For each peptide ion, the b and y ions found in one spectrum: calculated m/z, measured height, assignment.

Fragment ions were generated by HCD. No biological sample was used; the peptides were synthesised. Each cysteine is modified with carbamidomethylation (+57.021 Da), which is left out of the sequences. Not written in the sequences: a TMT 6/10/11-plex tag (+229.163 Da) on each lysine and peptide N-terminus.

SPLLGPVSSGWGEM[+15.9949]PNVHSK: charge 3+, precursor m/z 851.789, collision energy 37
mz 1496.795 i 4 ann b13
mz 1367.752 i 4 ann b12
mz 1310.731 i 4 ann b11
mz 1243.630 i 2 ann y9
mz 1124.651 i 22 ann b10
mz 1067.630 i 7 ann b9
mz 1057.566 i 2 ann y7
mz 980.598 i 9 ann b8
mz 910.531 i 59 ann y6
mz 893.566 i 28 ann b7
mz 813.478 i 11 ann y5
mz 794.497 i 4 ann b6
mz 699.435 i 21 ann y4
mz 697.445 i 73 ann b5
mz 640.423 i 68 ann b4
mz 622.319 i 5 ann y9^2
mz 600.367 i 91 ann y3
mz 593.808 i 2 ann y8^2
mz 529.287 i 9 ann y7^2
mz 527.339 i 50 ann b3
mz 463.308 i 100 ann y2
mz 455.769 i 41 ann y6^2
mz 407.243 i 6 ann y5^2
mz 376.276 i 49 ann y1
mz 350.221 i 8 ann y4^2
mz 317.202 i 45 ann b1
mz 300.687 i 21 ann y3^2

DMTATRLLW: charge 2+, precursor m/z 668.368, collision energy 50
mz 991.539 i 12 ann y8
mz 759.451 i 8 ann y6
mz 749.370 i 21 ann b5
mz 648.322 i 55 ann b4
mz 587.366 i 5 ann y4
mz 577.285 i 82 ann b3
mz 509.781 i 2 ann b7^2
mz 476.238 i 51 ann b2
mz 453.239 i 16 ann b6^2
mz 345.197 i 100 ann b1
mz 318.181 i 7 ann y2
mz 205.097 i 37 ann y1

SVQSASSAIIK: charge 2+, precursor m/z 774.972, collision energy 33
mz 1232.741 i 13 ann y10
mz 1173.668 i 28 ann b10
mz 1133.673 i 30 ann y9
mz 1060.584 i 47 ann b9
mz 1005.614 i 33 ann y8
mz 947.500 i 39 ann b8
mz 918.582 i 21 ann y7
mz 876.462 i 19 ann b7
mz 847.545 i 33 ann y6
mz 789.430 i 21 ann b6
mz 760.513 i 25 ann y5
mz 702.398 i 29 ann b5
mz 673.481 i 18 ann y4
mz 631.361 i 26 ann b4
mz 602.444 i 24 ann y3
mz 544.329 i 53 ann b3
mz 489.360 i 62 ann y2
mz 416.271 i 51 ann b2
mz 376.276 i 100 ann y1
mz 317.202 i 52 ann b1

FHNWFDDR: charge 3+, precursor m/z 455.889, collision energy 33
mz 852.363 i 5 ann y6
mz 738.321 i 14 ann y5
mz 628.340 i 18 ann b3
mz 552.241 i 43 ann y4
mz 538.761 i 2 ann b6^2
mz 514.298 i 43 ann b2
mz 495.215 i 1 ann y7^2
mz 407.714 i 9 ann b4^2
mz 405.173 i 37 ann y3
mz 377.239 i 47 ann b1
mz 314.674 i 66 ann b3^2
mz 290.146 i 100 ann y2
mz 257.652 i 40 ann b2^2
mz 175.119 i 46 ann y1

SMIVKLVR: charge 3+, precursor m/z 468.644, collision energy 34
mz 843.598 i 2 ann y5
mz 744.529 i 2 ann y4
mz 660.395 i 3 ann b4
mz 615.406 i 74 ann b7^2
mz 565.872 i 89 ann b6^2
mz 561.327 i 17 ann b3
mz 544.365 i 11 ann y7^2
mz 509.330 i 100 ann b5^2
mz 478.845 i 7 ann y6^2
mz 448.243 i 12 ann b2
mz 422.303 i 4 ann y5^2
mz 387.271 i 3 ann y3
mz 372.768 i 2 ann y4^2
mz 317.202 i 6 ann b1
mz 274.187 i 3 ann y2
mz 175.119 i 92 ann y1

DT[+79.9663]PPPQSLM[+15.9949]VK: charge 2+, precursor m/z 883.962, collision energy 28
mz 1241.713 i 100 ann y9
mz 1144.660 i 7 ann y8
mz 1047.607 i 6 ann y7
mz 822.496 i 3 ann y5
mz 622.380 i 3 ann y3
mz 621.360 i 10 ann y9^2
mz 572.833 i 2 ann y8^2
mz 526.211 i 100 ann b2
mz 475.344 i 4 ann y2
mz 376.276 i 13 ann y1
mz 345.197 i 15 ann b1

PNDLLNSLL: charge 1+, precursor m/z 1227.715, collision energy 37
mz 1096.620 i 2 ann b8
mz 983.536 i 8 ann b7
mz 896.504 i 14 ann b6
mz 782.461 i 14 ann b5
mz 669.377 i 29 ann b4
mz 556.293 i 100 ann b3
mz 441.266 i 7 ann b2

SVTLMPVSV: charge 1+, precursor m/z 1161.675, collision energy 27
mz 1044.596 i 8 ann b8
mz 957.564 i 14 ann b7
mz 858.496 i 2 ann b6
mz 761.443 i 100 ann b5
mz 630.402 i 40 ann b4
mz 532.280 i 2 ann y5
mz 517.318 i 12 ann b3
mz 416.271 i 6 ann b2
mz 401.239 i 5 ann y4
mz 317.202 i 2 ann b1

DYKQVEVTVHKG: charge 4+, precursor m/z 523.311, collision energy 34
mz 998.583 i 2 ann y7
mz 869.541 i 3 ann y6
mz 770.472 i 8 ann y5
mz 760.940 i 16 ann b9^2
mz 711.406 i 72 ann b8^2
mz 669.424 i 14 ann y4
mz 660.882 i 51 ann b7^2
mz 613.359 i 1 ann y9^2
mz 611.348 i 100 ann b6^2
mz 582.682 i 3 ann y11^3
mz 570.356 i 68 ann y3
mz 553.315 i 11 ann b10^3
mz 546.826 i 43 ann b5^2
mz 508.260 i 1 ann b2
mz 499.795 i 1 ann y7^2
mz 497.292 i 43 ann b4^2
mz 435.274 i 7 ann y6^2
mz 433.297 i 65 ann y2
mz 385.740 i 7 ann y5^2
mz 345.197 i 9 ann b1
mz 335.216 i 11 ann y4^2
mz 285.682 i 81 ann y3^2

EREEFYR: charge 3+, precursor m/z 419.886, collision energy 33
mz 743.336 i 25 ann y5
mz 614.293 i 42 ann y4
mz 542.269 i 50 ann b6^2
mz 485.251 i 100 ann y3
mz 460.737 i 58 ann b5^2
mz 450.222 i 33 ann y6^2
mz 387.203 i 83 ann b4^2
mz 359.213 i 33 ann b1
mz 338.182 i 67 ann y2
mz 322.682 i 8 ann b3^2
mz 258.161 i 33 ann b2^2
mz 175.119 i 75 ann y1

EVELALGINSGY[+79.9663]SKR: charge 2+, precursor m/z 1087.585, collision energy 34
mz 1587.846 i 6 ann y12
mz 1474.762 i 11 ann y11
mz 1403.724 i 13 ann y10
mz 1290.641 i 28 ann y9
mz 1233.619 i 8 ann y8
mz 1168.677 i 7 ann b9
mz 1120.535 i 17 ann y7
mz 1054.635 i 17 ann b8
mz 1006.492 i 16 ann y6
mz 1000.529 i 12 ann b14^2
mz 941.551 i 36 ann b7
mz 919.460 i 8 ann y5
mz 908.482 i 14 ann y14^2
mz 884.529 i 52 ann b6
mz 858.948 i 3 ann y13^2
mz 794.427 i 9 ann y12^2
mz 771.445 i 100 ann b5
mz 737.884 i 6 ann y11^2
mz 702.366 i 4 ann y10^2
mz 700.408 i 80 ann b4
mz 645.824 i 4 ann y9^2
mz 619.409 i 8 ann y3
mz 587.324 i 95 ann b3
mz 532.377 i 8 ann y2
mz 458.281 i 41 ann b2
mz 359.213 i 72 ann b1
mz 175.119 i 28 ann y1

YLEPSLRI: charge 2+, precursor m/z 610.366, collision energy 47
mz 827.499 i 6 ann y7
mz 819.445 i 20 ann b5
mz 732.413 i 9 ann b4
mz 714.414 i 17 ann y6
mz 635.360 i 100 ann b3
mz 585.372 i 46 ann y5
mz 544.819 i 4 ann b7^2
mz 506.318 i 56 ann b2
mz 401.287 i 6 ann y3
mz 393.234 i 82 ann b1
mz 288.203 i 14 ann y2
mz 132.102 i 3 ann y1